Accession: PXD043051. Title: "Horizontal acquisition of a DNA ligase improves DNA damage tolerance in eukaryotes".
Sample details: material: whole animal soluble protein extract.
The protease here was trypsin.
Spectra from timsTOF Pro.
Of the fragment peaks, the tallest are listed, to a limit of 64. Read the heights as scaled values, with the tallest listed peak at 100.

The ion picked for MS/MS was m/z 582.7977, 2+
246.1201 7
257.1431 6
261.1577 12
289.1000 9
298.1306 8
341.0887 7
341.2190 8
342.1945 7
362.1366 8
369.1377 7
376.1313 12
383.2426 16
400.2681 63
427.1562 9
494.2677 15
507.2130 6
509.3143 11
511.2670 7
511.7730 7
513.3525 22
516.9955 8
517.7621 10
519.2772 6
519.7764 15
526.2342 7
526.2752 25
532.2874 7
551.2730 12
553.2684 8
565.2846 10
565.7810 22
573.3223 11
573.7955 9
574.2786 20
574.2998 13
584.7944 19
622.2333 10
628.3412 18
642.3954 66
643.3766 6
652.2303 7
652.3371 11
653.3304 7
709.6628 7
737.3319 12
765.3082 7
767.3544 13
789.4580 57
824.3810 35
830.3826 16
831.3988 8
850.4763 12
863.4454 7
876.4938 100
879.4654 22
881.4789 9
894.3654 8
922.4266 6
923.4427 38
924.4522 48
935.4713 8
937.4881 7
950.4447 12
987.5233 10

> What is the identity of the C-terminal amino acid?
It is arginine (R).

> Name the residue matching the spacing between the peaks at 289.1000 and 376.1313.
A difference of 87.0313 is observed; it matches serine (S), residue mass 87.0320.

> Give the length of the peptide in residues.
Residues: 9.

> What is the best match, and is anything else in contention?
C(cam)QSFEIPKR - firm

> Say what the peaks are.
- 289.1000: b2
- 376.1313: b3
- 383.2426: y3-NH3
- 400.2681: y3
- 494.2677: y8-NH3++
- 513.3525: y4
- 573.7955: precursor-H2O++
- 574.2786: precursor-NH3++
- 642.3954: y5
- 652.2303: b5
- 789.4580: y6
- 876.4938: y7
- 987.5233: y8-NH3

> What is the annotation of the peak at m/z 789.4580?
Assignment for m/z 789.4580: y6, i.e. the last 6 residues (FEIPKR), charge 1+.

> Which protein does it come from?
long-chain-fatty-acid--CoA ligase (EDS130_LOCUS19896, A0A814NVR9, Adineta ricciae), residues 746 to 754 (not unique: other genes encoding it, 3).

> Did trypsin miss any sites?
It contains 1, located after K8.